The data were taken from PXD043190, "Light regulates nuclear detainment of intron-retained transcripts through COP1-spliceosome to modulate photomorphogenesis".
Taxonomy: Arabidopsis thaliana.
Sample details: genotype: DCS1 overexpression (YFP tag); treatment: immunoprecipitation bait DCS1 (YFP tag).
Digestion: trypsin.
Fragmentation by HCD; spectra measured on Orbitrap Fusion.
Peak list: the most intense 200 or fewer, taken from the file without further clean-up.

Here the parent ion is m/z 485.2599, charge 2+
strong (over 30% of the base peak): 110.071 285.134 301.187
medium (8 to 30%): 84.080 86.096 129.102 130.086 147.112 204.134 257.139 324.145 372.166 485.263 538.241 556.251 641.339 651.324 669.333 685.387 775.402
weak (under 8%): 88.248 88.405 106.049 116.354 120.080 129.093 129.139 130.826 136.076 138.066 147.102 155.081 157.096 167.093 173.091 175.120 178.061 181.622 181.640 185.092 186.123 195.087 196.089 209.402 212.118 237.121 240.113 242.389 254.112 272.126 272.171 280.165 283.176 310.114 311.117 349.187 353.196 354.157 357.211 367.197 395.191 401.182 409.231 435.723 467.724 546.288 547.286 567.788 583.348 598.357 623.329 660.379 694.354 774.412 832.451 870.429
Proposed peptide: HFSPSIPGK
Chance of being right: 99%
Modified residues: none | Precursor mass error: -2.8 ppm | Intensity explained: 76% | Precursor neutral mass: 968.505 Da | Residues whose order the peaks leave open: P4-S5
Interpreted peaks:
ion	m/z
y1	147.112
y2	204.134
y3	301.187
y6	598.357
y7	685.387
y8	832.451
b2	285.134
b3	372.166
b5	556.251
b6	669.333
y1-H2O	129.102
y1-NH3	130.086
y2-H2O	186.123
y3-H2O	283.176
b3-H2O	354.157
b5-H2O	538.241
b6-H2O	651.324
a2	257.139
a6	641.339
prec 2+	485.263
PG internal	155.081
SP-CO internal	157.096
SP internal	185.092
SPS-H2O internal	254.112
SPS internal	272.126
immonium K-NH3	84.080
immonium L/I	86.096
immonium H	110.071
immonium F	120.080